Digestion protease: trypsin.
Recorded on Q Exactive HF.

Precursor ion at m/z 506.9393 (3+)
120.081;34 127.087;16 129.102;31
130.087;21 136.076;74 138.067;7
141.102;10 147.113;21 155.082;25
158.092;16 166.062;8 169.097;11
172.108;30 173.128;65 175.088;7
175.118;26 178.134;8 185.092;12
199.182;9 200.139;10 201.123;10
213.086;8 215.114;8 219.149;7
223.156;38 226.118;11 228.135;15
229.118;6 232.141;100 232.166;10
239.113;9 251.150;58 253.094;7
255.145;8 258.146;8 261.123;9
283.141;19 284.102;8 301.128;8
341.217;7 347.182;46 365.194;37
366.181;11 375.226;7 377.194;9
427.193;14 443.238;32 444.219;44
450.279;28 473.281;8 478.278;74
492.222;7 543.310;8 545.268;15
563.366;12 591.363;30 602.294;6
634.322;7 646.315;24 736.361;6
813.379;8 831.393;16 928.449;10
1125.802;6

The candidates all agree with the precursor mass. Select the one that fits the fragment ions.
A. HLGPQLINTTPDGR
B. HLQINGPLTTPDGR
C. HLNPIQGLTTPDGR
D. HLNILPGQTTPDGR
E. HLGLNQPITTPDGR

D.

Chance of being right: 99%
Assigned peaks: 127.087 int(PG-CO) | 155.082 int(PG) | 158.092 y1-NH3 | 175.118 y1 | 185.092 int(PD-CO) | 200.139 int(LN-CO) | 213.086 int(PD) | 215.114 y2-NH3 | 223.156 a2 | 228.135 int(LN) | 232.141 y2 | 251.150 b2 | 283.141 int(PGQ) | 341.217 int(LNI) | 347.182 b3-H2O | 365.194 b3 | 427.193 y4-NH3 | 444.219 y4 | 450.279 a4 | 478.278 b4 | 545.268 y5 | 563.366 a5 | 591.363 b5 | 646.315 y6 | 813.379 y8-H2O | 831.393 y8 | 928.449 y9